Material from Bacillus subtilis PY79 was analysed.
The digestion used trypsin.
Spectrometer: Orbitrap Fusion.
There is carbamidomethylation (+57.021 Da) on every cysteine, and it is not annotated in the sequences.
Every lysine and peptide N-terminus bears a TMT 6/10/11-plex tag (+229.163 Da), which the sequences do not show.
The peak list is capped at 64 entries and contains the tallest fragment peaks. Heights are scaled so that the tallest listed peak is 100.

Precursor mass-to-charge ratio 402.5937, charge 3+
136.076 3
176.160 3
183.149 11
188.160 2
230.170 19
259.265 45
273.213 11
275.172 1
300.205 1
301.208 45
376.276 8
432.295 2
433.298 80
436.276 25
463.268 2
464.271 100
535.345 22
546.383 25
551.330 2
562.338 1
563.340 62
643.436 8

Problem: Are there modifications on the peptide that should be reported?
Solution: None to report.

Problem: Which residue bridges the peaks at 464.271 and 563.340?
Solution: The observed gap, 99.069, agrees with the residue mass of valine (V), 99.068.

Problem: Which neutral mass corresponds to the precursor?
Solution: Multiplying (m/z − 1.00728) by 3 gives a neutral mass of 1204.759 Da.

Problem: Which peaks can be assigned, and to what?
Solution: y1 +K = 376.28, y2 +G = 433.30, y3 +I = 546.38, y4 +P = 643.44, b1 +A = 301.21, b2 +Y = 464.27, b3 +V = 563.34, a1 = 273.21, a2 = 436.28, a3 = 535.35, Y immonium = 136.08, intact tag = 230.17

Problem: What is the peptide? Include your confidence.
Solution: AYVPIGK
How sure: high
Competing matches: -

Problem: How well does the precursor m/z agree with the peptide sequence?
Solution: The m/z calculates to 402.5935, so the error is +0.6 ppm.

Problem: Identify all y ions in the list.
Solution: y1, y2, y3 and y4.